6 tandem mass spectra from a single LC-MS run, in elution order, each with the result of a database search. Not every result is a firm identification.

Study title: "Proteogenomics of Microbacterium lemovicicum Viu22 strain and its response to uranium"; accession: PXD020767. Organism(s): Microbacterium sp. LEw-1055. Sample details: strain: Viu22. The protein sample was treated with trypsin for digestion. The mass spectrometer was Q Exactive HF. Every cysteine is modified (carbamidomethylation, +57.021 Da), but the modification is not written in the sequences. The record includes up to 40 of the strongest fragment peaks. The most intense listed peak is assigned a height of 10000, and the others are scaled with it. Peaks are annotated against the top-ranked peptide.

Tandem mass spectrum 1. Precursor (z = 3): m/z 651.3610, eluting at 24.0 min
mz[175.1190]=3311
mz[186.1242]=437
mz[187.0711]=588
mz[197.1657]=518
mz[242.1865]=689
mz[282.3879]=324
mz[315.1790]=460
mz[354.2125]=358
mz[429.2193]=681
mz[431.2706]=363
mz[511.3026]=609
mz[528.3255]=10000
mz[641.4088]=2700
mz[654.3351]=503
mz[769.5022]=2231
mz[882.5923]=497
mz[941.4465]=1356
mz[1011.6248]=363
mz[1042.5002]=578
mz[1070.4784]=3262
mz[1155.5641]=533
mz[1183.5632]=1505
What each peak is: none made
Rank 1: unidentified

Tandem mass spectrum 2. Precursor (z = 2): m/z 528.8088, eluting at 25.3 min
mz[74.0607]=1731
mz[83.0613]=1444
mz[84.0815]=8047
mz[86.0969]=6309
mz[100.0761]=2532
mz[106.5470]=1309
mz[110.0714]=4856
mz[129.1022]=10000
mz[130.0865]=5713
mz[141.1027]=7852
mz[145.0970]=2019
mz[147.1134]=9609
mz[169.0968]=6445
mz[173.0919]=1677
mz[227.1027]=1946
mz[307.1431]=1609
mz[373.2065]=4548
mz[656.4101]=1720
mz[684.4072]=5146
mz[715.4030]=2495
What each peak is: none made
Rank 1: not identified

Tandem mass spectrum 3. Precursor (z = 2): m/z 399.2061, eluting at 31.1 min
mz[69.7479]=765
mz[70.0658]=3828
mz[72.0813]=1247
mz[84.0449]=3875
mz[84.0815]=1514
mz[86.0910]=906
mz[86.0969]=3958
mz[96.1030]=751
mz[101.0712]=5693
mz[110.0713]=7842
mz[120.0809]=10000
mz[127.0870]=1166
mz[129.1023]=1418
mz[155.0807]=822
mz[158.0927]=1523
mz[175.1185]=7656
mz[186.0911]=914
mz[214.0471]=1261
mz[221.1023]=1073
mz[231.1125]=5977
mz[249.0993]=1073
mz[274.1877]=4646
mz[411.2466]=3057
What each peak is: none made
Rank 1: unknown

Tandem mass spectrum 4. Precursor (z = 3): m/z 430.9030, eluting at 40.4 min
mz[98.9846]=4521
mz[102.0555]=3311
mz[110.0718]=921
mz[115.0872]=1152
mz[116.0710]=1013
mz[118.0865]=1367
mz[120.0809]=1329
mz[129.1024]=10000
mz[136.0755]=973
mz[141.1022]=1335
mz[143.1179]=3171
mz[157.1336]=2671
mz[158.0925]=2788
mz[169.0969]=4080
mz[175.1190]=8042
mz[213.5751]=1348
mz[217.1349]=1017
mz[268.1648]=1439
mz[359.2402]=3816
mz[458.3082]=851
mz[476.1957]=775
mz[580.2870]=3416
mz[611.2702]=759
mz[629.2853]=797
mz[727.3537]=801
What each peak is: none made
Rank 1: unidentified

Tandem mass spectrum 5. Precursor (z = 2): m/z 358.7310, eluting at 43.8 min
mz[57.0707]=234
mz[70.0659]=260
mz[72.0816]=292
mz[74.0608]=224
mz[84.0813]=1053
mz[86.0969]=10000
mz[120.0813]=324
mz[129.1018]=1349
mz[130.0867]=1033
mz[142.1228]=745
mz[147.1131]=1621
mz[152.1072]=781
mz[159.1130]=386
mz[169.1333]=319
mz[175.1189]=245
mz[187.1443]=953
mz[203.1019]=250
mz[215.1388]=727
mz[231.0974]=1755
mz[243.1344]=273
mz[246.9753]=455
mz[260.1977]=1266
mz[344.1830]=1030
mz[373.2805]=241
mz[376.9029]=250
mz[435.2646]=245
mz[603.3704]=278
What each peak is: none made
Rank 1: unknown

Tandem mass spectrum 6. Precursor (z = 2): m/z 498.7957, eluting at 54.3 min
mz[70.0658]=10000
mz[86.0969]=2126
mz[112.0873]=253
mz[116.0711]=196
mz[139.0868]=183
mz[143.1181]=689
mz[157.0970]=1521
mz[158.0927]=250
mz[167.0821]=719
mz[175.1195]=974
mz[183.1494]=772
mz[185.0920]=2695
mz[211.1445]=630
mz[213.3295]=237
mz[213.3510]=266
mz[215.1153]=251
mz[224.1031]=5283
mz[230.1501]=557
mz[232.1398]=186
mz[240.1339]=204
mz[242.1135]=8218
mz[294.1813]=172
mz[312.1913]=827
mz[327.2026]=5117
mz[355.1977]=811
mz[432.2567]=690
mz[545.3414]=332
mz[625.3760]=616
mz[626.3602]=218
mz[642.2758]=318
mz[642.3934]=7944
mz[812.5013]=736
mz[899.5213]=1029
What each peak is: none made
Rank 1: none found